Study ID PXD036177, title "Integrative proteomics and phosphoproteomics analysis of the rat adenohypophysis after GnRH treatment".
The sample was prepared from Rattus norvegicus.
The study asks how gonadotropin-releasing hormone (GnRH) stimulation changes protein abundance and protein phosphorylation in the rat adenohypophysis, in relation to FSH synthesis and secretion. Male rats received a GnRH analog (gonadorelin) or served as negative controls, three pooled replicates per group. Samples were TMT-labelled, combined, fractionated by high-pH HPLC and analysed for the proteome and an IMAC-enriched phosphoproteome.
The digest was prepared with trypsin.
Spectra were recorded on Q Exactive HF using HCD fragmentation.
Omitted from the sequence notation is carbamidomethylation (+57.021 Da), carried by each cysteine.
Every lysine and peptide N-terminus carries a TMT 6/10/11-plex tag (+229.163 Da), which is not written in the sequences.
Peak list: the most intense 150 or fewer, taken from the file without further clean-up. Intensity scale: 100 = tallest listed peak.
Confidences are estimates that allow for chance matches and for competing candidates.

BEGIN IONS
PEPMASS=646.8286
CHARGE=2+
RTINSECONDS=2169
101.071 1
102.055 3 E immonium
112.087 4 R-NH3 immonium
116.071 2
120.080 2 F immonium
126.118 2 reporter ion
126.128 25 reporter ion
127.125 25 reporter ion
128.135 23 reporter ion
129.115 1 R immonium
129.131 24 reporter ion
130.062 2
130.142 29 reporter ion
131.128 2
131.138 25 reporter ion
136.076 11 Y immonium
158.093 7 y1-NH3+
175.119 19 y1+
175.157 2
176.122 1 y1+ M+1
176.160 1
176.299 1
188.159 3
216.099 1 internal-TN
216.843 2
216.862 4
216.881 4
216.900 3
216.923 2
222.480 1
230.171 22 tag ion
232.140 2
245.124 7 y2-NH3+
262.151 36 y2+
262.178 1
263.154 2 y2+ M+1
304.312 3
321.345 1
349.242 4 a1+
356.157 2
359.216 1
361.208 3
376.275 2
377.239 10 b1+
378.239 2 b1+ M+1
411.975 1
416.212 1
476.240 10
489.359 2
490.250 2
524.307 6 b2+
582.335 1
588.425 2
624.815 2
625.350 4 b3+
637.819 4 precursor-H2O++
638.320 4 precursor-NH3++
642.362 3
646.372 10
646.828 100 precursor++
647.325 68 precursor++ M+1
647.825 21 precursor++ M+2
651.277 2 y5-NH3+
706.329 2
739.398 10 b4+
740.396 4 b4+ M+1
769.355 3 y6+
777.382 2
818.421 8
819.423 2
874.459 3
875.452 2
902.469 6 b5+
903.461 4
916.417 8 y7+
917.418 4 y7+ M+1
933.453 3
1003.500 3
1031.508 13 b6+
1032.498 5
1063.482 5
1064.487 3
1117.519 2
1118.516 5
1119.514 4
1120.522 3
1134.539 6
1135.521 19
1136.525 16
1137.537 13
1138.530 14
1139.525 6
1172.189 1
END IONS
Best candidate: FFTNYESR
Confidence in the match: 99%
PTMs: only the fixed ones
Calculated monoisotopic mass: 1291.6400 Da
Precursor error: +2.1 ppm
Matched intensity: 72%
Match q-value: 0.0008
Observed mass: 1291.643 Da
Order not shown by the fragments: none